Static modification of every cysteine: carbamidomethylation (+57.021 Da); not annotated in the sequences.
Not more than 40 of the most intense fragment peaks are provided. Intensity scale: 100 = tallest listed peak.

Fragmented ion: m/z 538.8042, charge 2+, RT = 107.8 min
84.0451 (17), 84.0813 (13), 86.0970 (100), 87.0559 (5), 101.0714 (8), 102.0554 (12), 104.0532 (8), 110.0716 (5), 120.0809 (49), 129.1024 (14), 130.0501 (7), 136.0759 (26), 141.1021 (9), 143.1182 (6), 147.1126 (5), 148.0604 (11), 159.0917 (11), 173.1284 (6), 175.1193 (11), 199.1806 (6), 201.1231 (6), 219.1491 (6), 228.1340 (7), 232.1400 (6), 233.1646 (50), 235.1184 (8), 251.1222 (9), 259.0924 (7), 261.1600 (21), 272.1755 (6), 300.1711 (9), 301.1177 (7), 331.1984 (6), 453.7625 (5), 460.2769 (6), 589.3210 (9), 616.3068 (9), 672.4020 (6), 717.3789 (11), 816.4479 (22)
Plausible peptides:
  LFVQEAIEK 99%
Calculated mass: 1075.5914 Da
Error: +2.3 ppm
Intensity explained: 63%
Protein: Ribulose bisphosphate carboxylase large chain (cbbL, K9VPY5)
Ions assigned:
84.0451 17 imm. E-18
84.0813 13 imm. K-17
86.0970 100 imm. L/I
87.0559 5 none
101.0714 8 imm. Q
102.0554 12 imm. E
104.0532 8 none
110.0716 5 none
120.0809 49 imm. F
129.1024 14 y(1)-18
130.0501 7 none
136.0759 26 none
141.1021 9 none
143.1182 6 none
147.1126 5 y(1)
148.0604 11 none
159.0917 11 none
173.1284 6 none
175.1193 11 none
199.1806 6 none
201.1231 6 none
219.1491 6 none
228.1340 7 VQ internal
232.1400 6 none
233.1646 50 a(2)
235.1184 8 none
251.1222 9 none
259.0924 7 none
261.1600 21 b(2)
272.1755 6 none
300.1711 9 none
301.1177 7 none
331.1984 6 none
453.7625 5 none
460.2769 6 y(4)
589.3210 9 y(5)
616.3068 9 none
672.4020 6 none
717.3789 11 y(6)
816.4479 22 y(7)

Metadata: Sample origin: Phormidium sp. OSCR. Sample details: material: cell pellet; treatment: 13C-bicarbonate (2% 13C); setting: stirred photobioreactor, 16:8 h light:dark. Protease used: trypsin. Fragmentation by HCD; spectra measured on Q Exactive.